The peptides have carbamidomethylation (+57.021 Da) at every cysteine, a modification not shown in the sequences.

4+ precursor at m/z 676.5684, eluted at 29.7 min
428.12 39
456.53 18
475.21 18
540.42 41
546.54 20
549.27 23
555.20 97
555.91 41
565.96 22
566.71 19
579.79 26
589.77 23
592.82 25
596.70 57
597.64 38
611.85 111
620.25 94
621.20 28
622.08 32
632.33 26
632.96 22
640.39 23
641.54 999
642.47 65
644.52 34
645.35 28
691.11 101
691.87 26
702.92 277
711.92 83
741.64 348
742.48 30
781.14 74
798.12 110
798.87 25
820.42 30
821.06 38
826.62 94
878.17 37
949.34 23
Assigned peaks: y_11^2 = 641.54, y_12^2 = 691.11, y_13^2 = 741.64, y_14^2 = 798.12, y_21^3 = 826.62, b_7 = 820.42, b_8 = 949.34, b_9^2 = 555.20, b_10^2 = 611.85, b_12^2 = 711.92, b_12-H2O^2 = 702.92
Sequence: LLHGHM[+15.9949]DECLTVPSGEHGEEQRR
ID confidence: 99%
Modified residues: oxidation on M6
Elemental formula: C110H175N37O39S2
Monoisotopic mass: 2702.2289 Da
Bonds covered: 7 of 22
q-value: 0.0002

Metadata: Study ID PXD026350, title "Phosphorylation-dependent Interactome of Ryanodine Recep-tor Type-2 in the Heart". Source organism: Mus musculus. Experimental condition: material: heart ventricle lysate. Protein cleavage by trypsin. Fragmentation by CID; spectra measured on LTQ Orbitrap Discovery. Expect fragment mass errors of up to 0.5 m/z.